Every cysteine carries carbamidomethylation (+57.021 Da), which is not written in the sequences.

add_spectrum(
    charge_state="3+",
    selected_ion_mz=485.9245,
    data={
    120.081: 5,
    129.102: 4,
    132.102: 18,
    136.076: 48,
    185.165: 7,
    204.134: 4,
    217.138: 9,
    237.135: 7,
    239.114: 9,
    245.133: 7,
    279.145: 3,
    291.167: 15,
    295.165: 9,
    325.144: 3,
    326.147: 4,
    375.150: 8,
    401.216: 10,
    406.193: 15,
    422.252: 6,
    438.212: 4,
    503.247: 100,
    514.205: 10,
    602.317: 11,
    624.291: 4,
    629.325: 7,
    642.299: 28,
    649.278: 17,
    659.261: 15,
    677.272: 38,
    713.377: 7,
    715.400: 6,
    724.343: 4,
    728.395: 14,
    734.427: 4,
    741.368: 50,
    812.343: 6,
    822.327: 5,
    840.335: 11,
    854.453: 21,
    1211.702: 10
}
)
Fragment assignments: 204.134 y2; 291.167 y3; 406.193 y4; 503.247 y5; 602.317 y6; 715.400 y7; 237.135 b2; 438.212 b4; 642.299 b6; 741.368 b7; 854.453 b8; 129.102 y1-H2O; 624.291 b6-H2O; 724.343 b7-NH3; 713.377 a7; 120.081 immonium F
Sequence: VHSNFGVLVPN(deam)SGK
P(correct): 99%
Modified residues: deamidation on N11
Molecular formula: C65H102N18O20
Intensity explained: 50%
Cleavages seen: 9 of 13
Protein's organism: Trichoplusia ni
Precursor neutral mass: 1454.752 Da
Order taken from the database: V1-H2, S3-N4, F5-G6, G13-K14

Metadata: Species listed for the study: Spodoptera frugiperda and Trichoplusia ni. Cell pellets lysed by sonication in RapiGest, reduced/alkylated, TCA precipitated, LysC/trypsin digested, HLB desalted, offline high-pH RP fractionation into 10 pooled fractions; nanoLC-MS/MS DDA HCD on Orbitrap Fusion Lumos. Sample conditions: strain: High Five; material: cells; extract: tryptic peptides, high pH reversed-phase prefractionated; method: MaxQuant Andromeda peak list, HCD FTMS. The digestion used trypsin. Peaks come from MaxQuant's processed lists, in which most multiply charged fragments are given as 1+.